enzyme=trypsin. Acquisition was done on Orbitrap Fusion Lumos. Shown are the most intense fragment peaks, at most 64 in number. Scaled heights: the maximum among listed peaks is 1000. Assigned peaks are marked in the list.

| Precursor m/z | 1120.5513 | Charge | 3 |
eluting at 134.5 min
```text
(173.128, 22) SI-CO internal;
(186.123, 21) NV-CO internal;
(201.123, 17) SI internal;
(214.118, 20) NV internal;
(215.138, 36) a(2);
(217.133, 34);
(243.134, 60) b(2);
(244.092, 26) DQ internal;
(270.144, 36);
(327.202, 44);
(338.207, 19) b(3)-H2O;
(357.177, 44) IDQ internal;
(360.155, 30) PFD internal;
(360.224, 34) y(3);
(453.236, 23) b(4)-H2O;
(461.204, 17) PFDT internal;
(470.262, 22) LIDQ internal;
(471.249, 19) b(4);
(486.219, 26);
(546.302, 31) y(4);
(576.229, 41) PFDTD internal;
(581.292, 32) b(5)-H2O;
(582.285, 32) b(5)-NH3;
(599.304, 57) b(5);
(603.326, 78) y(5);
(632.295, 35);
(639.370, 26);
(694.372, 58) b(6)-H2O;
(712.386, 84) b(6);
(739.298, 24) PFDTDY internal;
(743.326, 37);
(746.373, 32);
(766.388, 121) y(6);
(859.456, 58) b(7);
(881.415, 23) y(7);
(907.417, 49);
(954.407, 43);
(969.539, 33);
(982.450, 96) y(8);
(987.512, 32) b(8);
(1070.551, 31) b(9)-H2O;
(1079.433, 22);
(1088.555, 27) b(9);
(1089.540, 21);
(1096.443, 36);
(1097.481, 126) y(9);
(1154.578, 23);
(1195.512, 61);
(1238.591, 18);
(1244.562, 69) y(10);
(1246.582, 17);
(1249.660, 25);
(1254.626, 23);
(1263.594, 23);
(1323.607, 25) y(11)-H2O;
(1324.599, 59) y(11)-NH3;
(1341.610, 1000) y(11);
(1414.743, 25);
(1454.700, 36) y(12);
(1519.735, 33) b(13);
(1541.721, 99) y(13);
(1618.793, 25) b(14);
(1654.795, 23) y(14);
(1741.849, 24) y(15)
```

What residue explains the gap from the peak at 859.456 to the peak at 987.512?
Observed 128.056, residue mass 128.059, matched to glutamine (Q).

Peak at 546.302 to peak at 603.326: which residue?
The match is glycine (G): gap 57.024, residue mass 57.021.

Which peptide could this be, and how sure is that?
ELIDQLFQTTTDNVSISIPFDTDYGWNVK - 99%

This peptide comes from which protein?
Putative acetyltransferase SAV2555 (SAV2555, Q7A2K9), residues 48 to 76.

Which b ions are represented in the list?
b2, b4, b5, b6, b7, b8, b9, b13 and b14.

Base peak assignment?
At m/z 1341.610 the ion is y(11), which denotes the last 11 residues (PFDTDYGWNVK), charge 1+.